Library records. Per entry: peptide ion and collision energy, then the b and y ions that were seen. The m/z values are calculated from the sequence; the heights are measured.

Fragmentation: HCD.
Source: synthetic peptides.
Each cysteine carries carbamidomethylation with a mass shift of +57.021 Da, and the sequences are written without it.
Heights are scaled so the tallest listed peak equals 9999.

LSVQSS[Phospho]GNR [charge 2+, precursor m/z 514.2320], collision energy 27
175.119 / 1999 = y1
201.123 / 7001 = b2
346.183 / 1500 = y3
364.640 / 3999 = y6^2+
414.174 / 9999 = y7^2+
428.250 / 1200 = b4
457.690 / 3100 = y8^2+
600.214 / 7797 = y5
728.272 / 2900 = y6
827.341 / 5497 = y7
914.373 / 5698 = y8

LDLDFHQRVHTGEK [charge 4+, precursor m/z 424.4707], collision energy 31
147.113 / 2099 = y1
229.118 / 4299 = b2
276.155 / 300 = y2
333.177 / 1300 = y3
364.528 / 1200 = y9^3+
413.551 / 2099 = y10^3+
413.730 / 600 = y7^2+
434.225 / 2099 = y4
451.893 / 1700 = y11^3+
457.229 / 300 = b4
477.759 / 2600 = y8^2+
489.588 / 2900 = y12^3+
516.923 / 100 = b13^3+
527.930 / 2800 = y13^3+
546.289 / 5000 = y9^2+
571.283 / 700 = y5
619.823 / 5000 = y10^2+
670.352 / 700 = y6
677.337 / 9999 = y11^2+
733.879 / 200 = y12^2+
791.392 / 100 = y13^2+
826.453 / 400 = y7
954.512 / 500 = y8
1091.570 / 100 = y9

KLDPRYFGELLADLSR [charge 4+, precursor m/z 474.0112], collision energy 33
175.119 / 1999 = y1
188.121 / 100 = y3^2+
242.186 / 300 = b2
245.635 / 100 = y4^2+
262.151 / 2199 = y2
281.153 / 400 = y5^2+
337.695 / 100 = y6^2+
357.213 / 2900 = b3
375.235 / 5497 = y3
460.753 / 200 = b7^2+
489.264 / 700 = b8^2+
490.262 / 7402 = y4
553.785 / 6899 = b9^2+
561.299 / 9999 = y5
610.327 / 6601 = b10^2+
666.869 / 1100 = b11^2+
674.383 / 1300 = y6
759.901 / 100 = b13^2+
787.467 / 100 = y7
977.520 / 200 = b8
1106.563 / 1100 = b9
1219.647 / 200 = b10